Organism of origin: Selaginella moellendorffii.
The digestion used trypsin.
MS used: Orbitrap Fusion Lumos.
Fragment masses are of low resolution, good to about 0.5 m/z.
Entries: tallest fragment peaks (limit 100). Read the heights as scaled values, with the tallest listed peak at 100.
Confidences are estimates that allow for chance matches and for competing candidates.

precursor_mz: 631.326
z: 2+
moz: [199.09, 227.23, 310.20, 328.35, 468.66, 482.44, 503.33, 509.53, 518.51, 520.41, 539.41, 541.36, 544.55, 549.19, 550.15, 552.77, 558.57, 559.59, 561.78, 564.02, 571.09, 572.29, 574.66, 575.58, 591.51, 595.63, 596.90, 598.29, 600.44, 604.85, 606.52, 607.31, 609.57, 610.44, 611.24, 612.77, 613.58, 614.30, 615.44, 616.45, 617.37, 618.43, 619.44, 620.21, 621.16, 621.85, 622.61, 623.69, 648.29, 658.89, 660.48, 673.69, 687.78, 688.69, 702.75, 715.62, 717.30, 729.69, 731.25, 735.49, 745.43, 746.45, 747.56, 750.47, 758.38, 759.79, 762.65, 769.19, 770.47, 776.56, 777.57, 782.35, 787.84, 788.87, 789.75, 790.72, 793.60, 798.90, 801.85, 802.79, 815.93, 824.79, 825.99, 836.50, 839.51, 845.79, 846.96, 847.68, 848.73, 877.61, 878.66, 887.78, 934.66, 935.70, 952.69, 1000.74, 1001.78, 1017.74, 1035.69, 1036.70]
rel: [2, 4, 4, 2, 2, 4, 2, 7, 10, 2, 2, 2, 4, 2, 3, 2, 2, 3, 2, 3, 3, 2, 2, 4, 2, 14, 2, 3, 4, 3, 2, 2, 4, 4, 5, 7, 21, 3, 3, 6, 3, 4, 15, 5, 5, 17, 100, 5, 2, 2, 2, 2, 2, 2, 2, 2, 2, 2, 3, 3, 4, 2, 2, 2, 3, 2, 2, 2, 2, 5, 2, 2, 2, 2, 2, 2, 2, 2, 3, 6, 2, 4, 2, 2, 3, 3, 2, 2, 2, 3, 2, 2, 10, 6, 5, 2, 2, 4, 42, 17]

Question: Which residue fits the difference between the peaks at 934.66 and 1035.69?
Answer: The gap amounts to 101.03; the matching residue is threonine (T) at residue mass 101.05.

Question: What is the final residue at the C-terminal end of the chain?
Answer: The residue is lysine (K).

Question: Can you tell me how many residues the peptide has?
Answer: Length: 11 residues.

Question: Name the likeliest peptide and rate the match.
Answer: LLTGTFFGDYK
Est. probability: 99%

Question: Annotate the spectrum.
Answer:
482.44: y4
518.51: y9²⁺
622.61: precursor-H2O²⁺
762.65: b7-H2O
776.56: y6
777.57: y6 13C
877.61: y7
934.66: y8
935.70: y8 13C
952.69: b9
1017.74: y9-H2O
1035.69: y9
1036.70: y9 13C